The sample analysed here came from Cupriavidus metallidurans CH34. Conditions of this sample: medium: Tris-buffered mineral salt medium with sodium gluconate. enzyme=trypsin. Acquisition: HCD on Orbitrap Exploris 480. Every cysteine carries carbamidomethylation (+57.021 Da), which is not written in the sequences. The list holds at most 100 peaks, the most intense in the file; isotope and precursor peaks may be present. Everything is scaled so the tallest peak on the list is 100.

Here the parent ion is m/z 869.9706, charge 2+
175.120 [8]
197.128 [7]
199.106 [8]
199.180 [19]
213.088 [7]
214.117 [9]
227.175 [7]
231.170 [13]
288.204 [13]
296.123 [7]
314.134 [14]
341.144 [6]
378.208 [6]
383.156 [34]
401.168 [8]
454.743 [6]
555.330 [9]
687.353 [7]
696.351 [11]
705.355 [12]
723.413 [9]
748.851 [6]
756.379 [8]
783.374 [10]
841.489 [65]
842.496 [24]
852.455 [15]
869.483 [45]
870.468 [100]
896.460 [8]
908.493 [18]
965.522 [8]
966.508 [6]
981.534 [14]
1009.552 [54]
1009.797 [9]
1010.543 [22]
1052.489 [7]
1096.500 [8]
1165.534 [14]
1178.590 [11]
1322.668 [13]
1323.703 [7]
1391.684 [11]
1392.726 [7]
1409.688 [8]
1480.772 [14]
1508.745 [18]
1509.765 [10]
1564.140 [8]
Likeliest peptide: LIGDRPAGQTPTDSVIV [0.99]
Chemical formula: C75H127N21O26 | Mass error: +0.3 ppm | Share of listed intensity explained: 30% | Bonds covered: 8 of 16 | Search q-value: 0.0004 | Species: Cupriavidus metallidurans | Measured neutral mass: 1737.927 Da | Cleavage: one end was not made by the enzyme | Stretches of unproven order: G3-R5, P6-A7, G8-Q9, P11-D13, I16-V17
Assigned peaks:
ion	m/z
y2	231.170
b2	227.175
b5	555.330
b7	723.413
b9	908.493
b9++	454.743
b10	1009.552
b13	1322.668
b14	1409.688
b14++	705.355
y13-NH3	1323.703
b14-H2O	1391.684
b14-H2O++	696.351
a2	199.180
internal PTD-H2O	296.123
internal PTD	314.134
internal PTDS	401.168